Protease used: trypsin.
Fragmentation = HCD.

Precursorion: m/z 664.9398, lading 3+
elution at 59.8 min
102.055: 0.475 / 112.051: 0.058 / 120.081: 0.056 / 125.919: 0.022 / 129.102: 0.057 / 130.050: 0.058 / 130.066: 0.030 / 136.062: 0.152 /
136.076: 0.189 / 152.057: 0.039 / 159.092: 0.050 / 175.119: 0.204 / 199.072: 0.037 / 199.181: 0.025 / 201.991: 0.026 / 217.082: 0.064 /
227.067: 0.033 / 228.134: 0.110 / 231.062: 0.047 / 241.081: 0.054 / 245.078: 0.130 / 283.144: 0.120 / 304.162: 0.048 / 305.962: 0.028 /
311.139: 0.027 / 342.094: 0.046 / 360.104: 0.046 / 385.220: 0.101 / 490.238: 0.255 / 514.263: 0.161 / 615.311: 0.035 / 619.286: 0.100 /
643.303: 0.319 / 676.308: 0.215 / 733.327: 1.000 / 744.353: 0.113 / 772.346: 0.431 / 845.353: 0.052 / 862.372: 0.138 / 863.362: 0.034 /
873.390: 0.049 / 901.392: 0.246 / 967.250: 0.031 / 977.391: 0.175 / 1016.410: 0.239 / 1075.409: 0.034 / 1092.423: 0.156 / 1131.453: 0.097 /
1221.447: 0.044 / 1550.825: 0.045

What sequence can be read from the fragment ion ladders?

Precursor m/z = 664.9398, charge = 3+, neutral mass = 1991.798 Da.

y series | from C-terminus | start H2O + H+ (19.018):
y1 175.119: +156.101 = R
y2 304.162: +129.043 = E
y3 490.238: +186.076 = W
y4 619.286: +129.048 = E
y5 676.308: +57.022 = G
y6 733.327: +57.019 = G
y7 862.372: +129.045 = E
y8 977.391: +115.019 = possibly D
y9 1092.423: +115.032 = D
y10 1221.447: +129.024 = E
MH+ - last y ion: 771.36 = a gap that this step does not resolve

b ions in order from the N-terminus, measured from a proton (1.007):
b(n) 385.220: +384.213 = a gap that this step does not resolve
b(n) 514.263: +129.043 = E
b(n) 643.303: +129.040 = E
b(n) 772.346: +129.043 = E
b(n) 901.392: +129.046 = E
b(n) 1016.410: +115.018 = D
b(n) 1131.453: +115.043 = possibly D

That gives <gap 384.213>EEEED<gap 115.043>EGGEWER; these steps do not settle the rest.

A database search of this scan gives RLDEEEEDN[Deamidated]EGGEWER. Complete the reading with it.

RLD weighs 384.212, for the gap of 384.213.
N[Deamidated] weighs 115.027, for the gap of 115.043.
Peptide mass: 1991.798 Da (calculated).

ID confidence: 99%
Assignments: 175.12 y1, 304.16 y2, 490.24 y3, 619.29 y4, 676.31 y5, 733.33 y6, 862.37 y7, 977.39 y8, 1092.42 y9, 1221.45 y10, 385.22 b3, 514.26 b4, 643.30 b5, 772.35 b6, 901.39 b7, 1016.41 b8, 1131.45 b9, 845.35 y7-NH3, 1075.41 y9-NH3, 615.31 a5, 744.35 a6, 873.39 a7, 217.08 int(DE-CO), 227.07 int(DE-H2O), 231.06 int(DN[Deamidated]), 245.08 int(DE), 342.09 int(EDN[Deamidated]-H2O), 360.10 int(EDN[Deamidated]), 102.06 immonium E, 159.09 immonium W